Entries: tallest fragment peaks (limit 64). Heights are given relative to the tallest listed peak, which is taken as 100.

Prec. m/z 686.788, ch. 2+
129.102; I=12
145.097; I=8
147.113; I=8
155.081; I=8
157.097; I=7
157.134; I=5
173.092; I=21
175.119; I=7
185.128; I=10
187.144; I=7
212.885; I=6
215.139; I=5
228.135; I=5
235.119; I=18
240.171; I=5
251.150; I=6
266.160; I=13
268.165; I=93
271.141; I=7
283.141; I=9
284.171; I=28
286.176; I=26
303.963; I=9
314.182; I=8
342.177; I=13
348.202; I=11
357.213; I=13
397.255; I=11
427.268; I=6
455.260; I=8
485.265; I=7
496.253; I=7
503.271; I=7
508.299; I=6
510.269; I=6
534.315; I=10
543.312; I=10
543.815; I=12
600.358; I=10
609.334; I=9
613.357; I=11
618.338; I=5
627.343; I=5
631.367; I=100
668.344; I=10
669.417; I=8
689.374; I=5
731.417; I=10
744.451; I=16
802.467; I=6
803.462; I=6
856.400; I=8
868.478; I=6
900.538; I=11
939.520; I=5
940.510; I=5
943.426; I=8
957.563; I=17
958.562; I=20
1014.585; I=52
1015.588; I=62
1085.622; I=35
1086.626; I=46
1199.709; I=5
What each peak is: 175.119 = y1 | 496.253 = y4 | 668.344 = y6 | 856.400 = y8 | 943.426 = y9
Proposed sequence: C(pyrocam)ASQSGMTAYGTR
Estimated probability: 35%
Measured neutral mass: 1371.561 Da

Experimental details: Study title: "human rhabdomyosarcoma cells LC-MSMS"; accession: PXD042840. The biological source of the sample is Homo sapiens. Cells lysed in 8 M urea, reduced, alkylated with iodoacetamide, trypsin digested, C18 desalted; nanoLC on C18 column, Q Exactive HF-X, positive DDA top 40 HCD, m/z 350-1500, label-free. Recorded for this sample: run type: blank. Proteolytic enzyme: trypsin. How were the ions fragmented? By HCD.